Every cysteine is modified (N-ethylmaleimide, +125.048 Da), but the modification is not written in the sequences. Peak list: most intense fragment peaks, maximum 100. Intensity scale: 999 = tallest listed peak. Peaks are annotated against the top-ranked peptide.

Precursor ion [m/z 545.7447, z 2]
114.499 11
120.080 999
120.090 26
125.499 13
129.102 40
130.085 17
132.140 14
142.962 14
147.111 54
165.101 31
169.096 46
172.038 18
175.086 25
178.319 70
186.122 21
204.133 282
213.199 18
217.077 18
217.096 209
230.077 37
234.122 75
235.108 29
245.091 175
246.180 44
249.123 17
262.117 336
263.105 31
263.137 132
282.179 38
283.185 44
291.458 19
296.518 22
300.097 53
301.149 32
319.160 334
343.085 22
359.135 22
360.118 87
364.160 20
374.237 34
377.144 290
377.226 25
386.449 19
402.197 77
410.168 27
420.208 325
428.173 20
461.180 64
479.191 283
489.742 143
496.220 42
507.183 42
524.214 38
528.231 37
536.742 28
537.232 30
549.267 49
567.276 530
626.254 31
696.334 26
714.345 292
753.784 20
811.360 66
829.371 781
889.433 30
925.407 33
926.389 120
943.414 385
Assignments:
- immonium F, 120.080
- y1-H2O, 129.102
- y1-NH3, 130.085
- y1, 147.111
- y2-H2O, 186.122
- y2, 204.133
- internal ND, 230.077
- a2, 234.122
- b2-NH3, 245.091
- internal FT, 249.123
- b2, 262.117
- y3-H2O, 301.149
- y3, 319.160
- b3-H2O, 359.135
- b3-NH3, 360.118
- b3, 377.144
- y4-H2O, 402.197
- internal DFF, 410.168
- y4, 420.208
- a4, 496.220
- b4-NH3, 507.183
- b4, 524.214
- parent-H2O 2+, 536.742
- parent-NH3 2+, 537.232
- y5-H2O, 549.267
- y5, 567.276
- y6-H2O, 696.334
- y6, 714.345
- y7-H2O, 811.360
- y7, 829.371
- y8-H2O, 925.407
- y8-NH3, 926.389
- y8, 943.414
Best hit: FNDFFTN(+0.98)GK (confidence 0.99)
Chemical formula: C51H67N11O16; Precursor error: -1.7 ppm; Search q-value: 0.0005; Measured neutral mass: 1089.475 Da

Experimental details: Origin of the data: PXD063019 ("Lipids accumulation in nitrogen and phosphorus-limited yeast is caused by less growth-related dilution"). Organisms in this study: Yarrowia lipolytica and Rhodotorula toruloides. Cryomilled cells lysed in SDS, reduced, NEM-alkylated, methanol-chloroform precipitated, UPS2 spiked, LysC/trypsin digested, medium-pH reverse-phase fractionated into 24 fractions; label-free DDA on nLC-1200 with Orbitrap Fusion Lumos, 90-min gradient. Conditions of this sample: strain: IFO0880; material: cells; method: label-free data-dependent acquisition, Orbitrap Fusion Lumos. The protease here was trypsin. Fragmentation mode: HCD.